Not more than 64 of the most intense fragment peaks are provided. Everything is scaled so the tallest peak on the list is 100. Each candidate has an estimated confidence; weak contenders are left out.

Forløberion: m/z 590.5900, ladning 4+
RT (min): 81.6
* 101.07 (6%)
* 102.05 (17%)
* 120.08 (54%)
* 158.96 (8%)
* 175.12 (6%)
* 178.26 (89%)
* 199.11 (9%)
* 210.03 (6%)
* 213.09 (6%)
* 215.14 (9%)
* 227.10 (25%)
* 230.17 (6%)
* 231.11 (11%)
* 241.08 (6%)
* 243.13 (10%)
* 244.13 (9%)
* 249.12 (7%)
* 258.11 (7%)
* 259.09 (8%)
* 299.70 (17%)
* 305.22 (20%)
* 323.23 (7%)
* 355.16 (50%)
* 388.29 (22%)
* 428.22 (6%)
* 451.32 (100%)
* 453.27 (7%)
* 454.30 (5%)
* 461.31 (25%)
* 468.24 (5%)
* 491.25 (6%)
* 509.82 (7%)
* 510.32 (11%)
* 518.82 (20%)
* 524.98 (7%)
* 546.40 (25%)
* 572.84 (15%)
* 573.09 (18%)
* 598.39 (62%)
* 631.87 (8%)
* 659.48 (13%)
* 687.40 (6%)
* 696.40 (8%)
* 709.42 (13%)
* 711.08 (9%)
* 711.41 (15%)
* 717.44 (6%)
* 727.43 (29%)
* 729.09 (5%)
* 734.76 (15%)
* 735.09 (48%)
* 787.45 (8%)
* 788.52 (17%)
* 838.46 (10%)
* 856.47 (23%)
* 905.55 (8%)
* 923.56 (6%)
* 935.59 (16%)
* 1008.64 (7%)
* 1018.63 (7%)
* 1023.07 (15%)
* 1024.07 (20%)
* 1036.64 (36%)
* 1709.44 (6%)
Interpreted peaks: 451.32 [y1], 598.39 [y2], 120.08 [F immonium], 355.16 [internal PEQ], 1036.64 [b6], 727.43 [y3], 227.10 [internal PE], 546.40 [b2], 856.47 [y4], 518.82 [b6 2+], 305.22 [cleaved tag], 299.70 [y2 2+], 102.05 [E immonium], 788.52 [b4], 935.59 [b5], 709.42 [y3-H2O], 659.48 [b3], 231.11 [internal FT-H2O], 243.13 [internal IE], 838.46 [y4-H2O], 215.14 [internal IE-CO], 199.11 [internal TP], 259.09 [internal EE], 631.87 [b8 2+], 509.82 [b6-H2O 2+], 258.11 [internal EQ], 249.12 [internal FT], 1018.63 [b6-H2O], 1008.64 [a6], 101.07 [Q immonium], 241.08 [internal EE-H2O], 491.25 [internal IEFT], 468.24 [internal PEQI]
Sequence: IK[TMTpro]IEFTPEQIEEFK[TMTpro]
Assignment confidence: 0.99
Calculated monoisotopic mass: 2358.3332 Da
Share of listed intensity explained: 61%
Protein match: Myosin light chain 3 (Myl3, P09542)
Order not fixed by the main ion series: I1-K2, P7-E8, Q9-I10

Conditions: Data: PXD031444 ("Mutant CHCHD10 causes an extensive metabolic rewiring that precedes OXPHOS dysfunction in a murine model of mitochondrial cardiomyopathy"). This one is from Mus musculus. Sample conditions: material: heart. The protease here was trypsin. Data were collected with HCD fragmentation on Orbitrap Fusion Lumos.